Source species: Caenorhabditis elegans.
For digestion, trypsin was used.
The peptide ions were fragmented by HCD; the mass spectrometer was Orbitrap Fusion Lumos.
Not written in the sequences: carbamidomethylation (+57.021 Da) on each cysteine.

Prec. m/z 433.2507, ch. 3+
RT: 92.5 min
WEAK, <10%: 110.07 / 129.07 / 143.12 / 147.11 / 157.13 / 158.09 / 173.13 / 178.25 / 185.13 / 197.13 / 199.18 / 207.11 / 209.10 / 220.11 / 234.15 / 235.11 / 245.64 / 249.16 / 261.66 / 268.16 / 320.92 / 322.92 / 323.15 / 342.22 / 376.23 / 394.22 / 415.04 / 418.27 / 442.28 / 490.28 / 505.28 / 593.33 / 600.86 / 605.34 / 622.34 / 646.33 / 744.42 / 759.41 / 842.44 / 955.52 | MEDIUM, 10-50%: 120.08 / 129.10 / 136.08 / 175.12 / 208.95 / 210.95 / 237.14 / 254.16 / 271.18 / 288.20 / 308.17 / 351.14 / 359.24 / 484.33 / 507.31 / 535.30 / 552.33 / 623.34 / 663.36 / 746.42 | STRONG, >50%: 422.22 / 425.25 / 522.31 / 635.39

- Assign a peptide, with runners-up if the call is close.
  1. VHANLQIYAIR: 99%

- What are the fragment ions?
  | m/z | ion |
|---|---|
| 110.07 | immonium H |
| 136.08 | immonium Y |
| 157.13 | int. AI-CO |
| 158.09 | y1-NH3 |
| 175.12 | y1 |
| 185.13 | int. AI |
| 207.11 | int. YA-CO |
| 209.10 | int. HA |
| 235.11 | int. YA |
| 237.14 | b2 |
| 261.66 | y4++ |
| 268.16 | b5++ |
| 271.18 | y2-NH3 |
| 288.20 | y2 |
| 308.17 | b3 |
| 323.15 | int. HAN |
| 342.22 | y3-NH3 |
| 359.24 | y3 |
| 394.22 | a4 |
| 422.22 | b4 |
| 505.28 | y4-NH3 |
| 507.31 | a5 |
| 522.31 | y4 |
| 535.30 | b5 |
| 635.39 | y5 |
| 646.33 | b6-NH3 |
| 663.36 | b6 |
| 746.42 | y6-NH3 |
| 759.41 | b7-NH3 |

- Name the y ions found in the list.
  y1, y2, y3, y4 and y5.